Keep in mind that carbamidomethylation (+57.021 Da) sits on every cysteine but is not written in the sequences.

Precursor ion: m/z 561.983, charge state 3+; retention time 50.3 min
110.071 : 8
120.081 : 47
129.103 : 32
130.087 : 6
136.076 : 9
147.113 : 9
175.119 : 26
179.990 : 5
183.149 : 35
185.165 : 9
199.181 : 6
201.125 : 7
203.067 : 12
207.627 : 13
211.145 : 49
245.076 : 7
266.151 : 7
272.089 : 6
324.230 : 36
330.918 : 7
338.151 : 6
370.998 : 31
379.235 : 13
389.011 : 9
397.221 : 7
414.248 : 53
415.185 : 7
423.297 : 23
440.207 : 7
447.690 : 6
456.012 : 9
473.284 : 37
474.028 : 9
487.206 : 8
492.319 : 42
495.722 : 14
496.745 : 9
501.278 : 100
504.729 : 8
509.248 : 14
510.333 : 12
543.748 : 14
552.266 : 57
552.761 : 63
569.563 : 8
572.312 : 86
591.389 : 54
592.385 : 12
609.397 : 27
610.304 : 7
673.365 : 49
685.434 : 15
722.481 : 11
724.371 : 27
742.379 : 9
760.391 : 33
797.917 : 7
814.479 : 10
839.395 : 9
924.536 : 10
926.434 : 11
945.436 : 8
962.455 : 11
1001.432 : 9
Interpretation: PLLVSVLSDSTASPAAR (prob. 0.99)
Modifications: none
Formula: C73H126N20O25
Monoisotopic mass: 1682.9203 Da
Bond coverage: 12 of 16
Measured neutral mass: 1682.927 Da
Explained peaks: 501.278 = y5; 572.312 = y6; 591.389 = b6-H2O; 414.248 = y4; 211.145 = b2; 673.365 = y7; 492.319 = b5-H2O; 324.230 = b3; 183.149 = a2; 760.391 = y8; 609.397 = b6; 175.119 = y1; 423.297 = b4; 207.627 = y4++; 510.333 = b5; 203.067 = int SD; 962.455 = y10; 722.481 = b7; 924.536 = b9; 742.379 = y8-H2O; 945.436 = y10-NH3; 201.125 = int LS; 397.221 = y4-NH3

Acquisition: Sample species: Homo sapiens. Ions fragmented via HCD.